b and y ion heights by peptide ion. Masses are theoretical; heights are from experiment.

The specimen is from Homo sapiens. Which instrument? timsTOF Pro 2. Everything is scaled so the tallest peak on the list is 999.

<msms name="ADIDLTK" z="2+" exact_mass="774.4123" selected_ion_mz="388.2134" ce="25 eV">
<masses>361.24 704.38 589.36 629.31 476.27</masses>
<heights>999 914 770 593 533</heights>
<ion>"y3" "y6" "y5" "b6" "y4"</ion>
</msms>

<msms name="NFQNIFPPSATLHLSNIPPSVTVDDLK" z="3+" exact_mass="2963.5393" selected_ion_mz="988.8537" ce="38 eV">
<masses>1231.17 973.52 925.01 947.99 1288.19 617.30 535.79 1101.09 504.22 1070.57 764.37 861.43 1174.63 1183.66</masses>
<heights>999 945 937 892 874 767 749 669 651 616 606 598 321 161</heights>
<ion>"y23^2+" "y9" "y17^2+" "b17^2+" "y24^2+" "b5" "y10^2+" "y21^2+" "b4" "y10" "b6" "b7" "y22^2+" "y11"</ion>
</msms>

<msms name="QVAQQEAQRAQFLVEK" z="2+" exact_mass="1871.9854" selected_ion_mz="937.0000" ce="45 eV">
<masses>488.31 555.29 1189.67 635.38 1574.83 763.43 276.16</masses>
<heights>999 900 724 717 351 336 320</heights>
<ion>"y4" "b5" "y10" "y5" "y13" "y6" "y2"</ion>
</msms>

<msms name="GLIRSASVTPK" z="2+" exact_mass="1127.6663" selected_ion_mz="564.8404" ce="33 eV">
<masses>885.52 345.21 244.17 685.40 784.47 689.38 440.30 531.31 527.33 598.37</masses>
<heights>999 541 420 316 263 202 156 135 126 110</heights>
<ion>"b9" "y3" "y2" "b7" "b8" "y7" "b4" "y5" "b5" "b6"</ion>
</msms>

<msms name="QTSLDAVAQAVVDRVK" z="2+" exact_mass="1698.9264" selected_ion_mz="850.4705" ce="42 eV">
<masses>517.31 786.48 1470.83 402.28 985.58 914.54 985.49 430.23 715.45 1084.65 715.36 545.26 616.38 1155.68 616.29 786.40 914.46 1270.71</masses>
<heights>999 754 615 609 555 490 450 440 425 425 380 365 345 290 285 275 235 125</heights>
<ion>"y4" "y7" "y14" "y3" "y9" "y8" "b10" "b4" "y6" "y10" "b7" "b5" "y5" "y11" "b6" "b8" "b9" "y12"</ion>
</msms>

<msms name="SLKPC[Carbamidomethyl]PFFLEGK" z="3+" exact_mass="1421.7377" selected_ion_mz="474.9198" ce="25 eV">
<masses>419.23 997.48 611.82 683.35 593.33 837.45 446.26 740.40 426.27 830.42</masses>
<heights>999 738 716 701 663 656 649 500 276 75</heights>
<ion>"y7^2+" "y8" "y10^2+" "b6" "y5" "y7" "y4" "y6" "b4" "b7"</ion>
</msms>

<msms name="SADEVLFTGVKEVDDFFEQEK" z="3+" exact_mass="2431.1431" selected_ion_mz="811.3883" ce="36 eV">
<masses>965.98 502.21 1015.51 909.43 1137.54 274.10 615.30 1080.03 404.21 745.87 638.82 1156.52 942.42 680.33 578.76 403.15 835.90 643.28 574.30 762.37 1276.64 1019.50 827.39 1057.45 1285.56 533.26 707.33 785.38 1173.06 863.41 756.86 920.44 1605.76</masses>
<heights>999 642 473 466 429 394 330 322 305 305 285 278 275 255 230 226 223 218 206 206 201 191 188 183 176 174 174 166 151 149 144 136 55</heights>
<ion>"y16^2+" "b5" "y17^2+" "y15^2+" "y19^2+" "b3" "b6" "y18^2+" "y3" "b14^2+" "b12^2+" "y9" "y7" "y5" "y9^2+" "b4" "y14^2+" "y10^2+" "b11^2+" "b7" "b12" "b10" "y6" "y8" "y10" "y4" "y11^2+" "y13^2+" "y20^2+" "b8" "y12^2+" "b9" "b15"</ion>
</msms>

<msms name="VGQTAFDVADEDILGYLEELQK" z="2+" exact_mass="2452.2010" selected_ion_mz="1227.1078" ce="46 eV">
<masses>604.31 818.40 1564.77 889.44 922.49 1248.54 759.42 979.51 386.20 646.34 457.24 1635.81 1205.68 1474.71 1449.75 1694.79 517.30 719.34 1004.47 1133.51 1531.73 1092.59 1361.62</masses>
<heights>999 761 741 675 648 589 556 529 522 483 457 410 384 384 364 357 344 318 318 298 218 146 139</heights>
<ion>"b6" "b8" "y13" "b9" "y7" "b12" "y6" "y8" "b4" "y5" "b5" "y14" "y10" "b14" "y12" "b16" "y4" "b7" "b10" "b11" "b15" "y9" "b13"</ion>
</msms>

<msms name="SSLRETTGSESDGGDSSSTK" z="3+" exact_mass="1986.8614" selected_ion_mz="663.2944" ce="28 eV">
<masses>578.73 738.33 422.22 470.70 427.18 625.78 853.35 657.77 460.23 654.29 624.28 568.26 524.75 509.26 940.39 444.26 388.20 681.30 775.39 335.19 832.42 1135.52 1048.49 1069.43 921.39 919.45 740.31 674.35 607.24 535.22</masses>
<heights>999 915 748 742 681 664 664 659 614 586 580 536 530 524 514 497 486 452 407 380 374 374 368 324 307 223 184 173 128 50</heights>
<ion>"y12^2+" "y8" "y4" "y10^2+" "y9^2+" "b12^2+" "y9" "y14^2+" "b9^2+" "b13^2+" "y6" "b11^2+" "b10^2+" "y5" "y10" "b4" "b7^2+" "y7" "b7" "y3" "b8" "b11" "b10" "y11" "b19^2+" "b9" "b15^2+" "b6" "y13^2+" "y11^2+"</ion>
</msms>

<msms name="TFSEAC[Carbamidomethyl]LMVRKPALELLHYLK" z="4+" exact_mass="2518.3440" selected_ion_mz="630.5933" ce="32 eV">
<masses>740.95 786.49 560.32 249.12 550.33 1136.12 867.44 992.57 980.52 260.20 912.55 1028.08 423.26 856.01 1196.70 673.40 696.27 915.53 1028.61 1099.65</masses>
<heights>999 758 620 495 474 409 388 379 366 336 336 336 323 297 276 254 241 155 146 60</heights>
<ion>"y12^2+" "y6" "y4" "b2" "y9^2+" "y19^2+" "b15^2+" "y16^2+" "b17^2+" "y2" "y15^2+" "y17^2+" "y3" "y14^2+" "y10" "y5" "b6" "y7" "y8" "y9"</ion>
</msms>